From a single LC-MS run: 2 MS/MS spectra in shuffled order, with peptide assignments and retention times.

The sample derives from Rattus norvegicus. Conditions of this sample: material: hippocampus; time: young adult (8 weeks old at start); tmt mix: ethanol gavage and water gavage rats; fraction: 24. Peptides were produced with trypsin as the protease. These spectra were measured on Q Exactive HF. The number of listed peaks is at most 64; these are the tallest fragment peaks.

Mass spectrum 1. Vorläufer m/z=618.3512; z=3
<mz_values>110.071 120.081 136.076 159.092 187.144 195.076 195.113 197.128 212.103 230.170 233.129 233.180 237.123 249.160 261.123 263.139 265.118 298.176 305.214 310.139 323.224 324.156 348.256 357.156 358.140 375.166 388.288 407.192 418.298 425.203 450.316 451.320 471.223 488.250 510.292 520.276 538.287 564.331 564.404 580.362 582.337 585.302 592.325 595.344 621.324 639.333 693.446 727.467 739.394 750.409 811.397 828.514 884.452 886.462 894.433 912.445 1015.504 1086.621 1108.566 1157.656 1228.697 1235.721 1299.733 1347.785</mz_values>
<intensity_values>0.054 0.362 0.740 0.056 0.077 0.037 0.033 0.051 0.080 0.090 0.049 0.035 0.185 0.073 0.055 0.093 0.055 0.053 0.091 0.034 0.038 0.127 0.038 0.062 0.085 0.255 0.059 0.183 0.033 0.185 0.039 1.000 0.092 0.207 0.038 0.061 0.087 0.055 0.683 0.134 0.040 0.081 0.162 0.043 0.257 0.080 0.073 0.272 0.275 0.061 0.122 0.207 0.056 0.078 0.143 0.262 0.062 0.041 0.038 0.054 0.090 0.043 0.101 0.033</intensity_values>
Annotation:
mz,ion
451.320,y1 +K(+304.21)
564.404,y2 +L
727.467,y3 +Y
828.514,y4 +T
212.103,b2 +NP
375.166,b3 +Y
488.250,b4 +L
585.302,b5 +P
811.397,b7 +PE
912.445,b8 +T
1347.785,y9-H2O
195.076,b2-NH3
357.156,b3-H2O
358.140,b3-NH3
471.223,b4-NH3
894.433,b8-H2O
1108.566,b10-H2O
884.452,a8
195.113,internal-PP
233.129,internal-PY-CO
237.123,internal-TY-CO
261.123,internal-PY
265.118,internal-TY
324.156,internal-PPE
425.203,internal-PPET
538.287,internal-PPETI
639.333,internal-PPETIT
136.076,imm(Y)
305.214,intact tag
Top candidate: NPYLPPETITYLK(+304.21), high, 99%
Eluted at 78.9 min

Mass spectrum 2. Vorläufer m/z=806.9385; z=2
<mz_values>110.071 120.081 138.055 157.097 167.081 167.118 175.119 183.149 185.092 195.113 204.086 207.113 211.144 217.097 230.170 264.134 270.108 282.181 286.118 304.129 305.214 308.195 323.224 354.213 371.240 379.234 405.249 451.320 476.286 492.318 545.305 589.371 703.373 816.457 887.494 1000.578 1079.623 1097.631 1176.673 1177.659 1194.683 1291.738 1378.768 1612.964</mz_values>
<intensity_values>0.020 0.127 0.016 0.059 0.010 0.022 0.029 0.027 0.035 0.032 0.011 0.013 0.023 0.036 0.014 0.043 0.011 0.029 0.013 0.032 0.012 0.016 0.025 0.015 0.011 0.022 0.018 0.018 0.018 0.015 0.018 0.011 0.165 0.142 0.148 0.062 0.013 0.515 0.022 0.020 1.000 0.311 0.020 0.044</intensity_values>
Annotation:
mz,ion
175.119,y1 +R
371.240,y3 +PV
545.305,y5 +SS
703.373,y7 +GT
816.457,y8 +I
887.494,y9 +A
1000.578,y10 +L
1097.631,y11 +P
1194.683,y12 +P
1291.738,y13 +P
1378.768,y14 +S
354.213,y3-NH3
1079.623,y11-H2O
1176.673,y12-H2O
1177.659,y12-NH3
217.097,b2-H2O
304.129,b3-H2O
207.113,a2
157.097,internal-SP-CO
167.081,internal-SP-H2O
167.118,internal-PP-CO
183.149,internal-PL-CO
185.092,internal-SP
195.113,internal-PP
211.144,internal-PL
282.181,internal-PLA
308.195,internal-PPL
379.234,internal-PPLA
405.249,internal-PPPL
476.286,internal-PPPLA
492.318,internal-PPLAI
589.371,internal-PPPLAI
120.081,imm(F)
Top candidate: FSSPPPLAIGTSSPVR, high, 99%
Eluted at 63.7 min